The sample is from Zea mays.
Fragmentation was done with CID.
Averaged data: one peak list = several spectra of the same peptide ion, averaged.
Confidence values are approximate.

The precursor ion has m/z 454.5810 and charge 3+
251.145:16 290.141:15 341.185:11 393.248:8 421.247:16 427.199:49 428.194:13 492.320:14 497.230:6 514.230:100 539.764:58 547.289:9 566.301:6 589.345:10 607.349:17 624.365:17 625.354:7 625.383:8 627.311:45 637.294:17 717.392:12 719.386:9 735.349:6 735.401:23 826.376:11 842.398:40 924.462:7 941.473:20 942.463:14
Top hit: GLLHVSQISHDR, near certain
Modified residues: none
Theoretical neutral mass: 1360.7211 Da
Matched intensity: 78%
Bonds covered: 8 of 11
Fragment annotation:
m/z 514.230: y4
m/z 539.764: y9++
m/z 427.199: y3
m/z 627.311: y5
m/z 842.398: y7
m/z 735.401: b7
m/z 941.473: y8
m/z 607.349: b6
m/z 421.247: b4
m/z 251.145: int. LH
m/z 290.141: y2
m/z 942.463: y8 iso1
m/z 428.194: y3 iso1
m/z 717.392: b7-H2O
m/z 589.345: b6-H2O
m/z 393.248: a4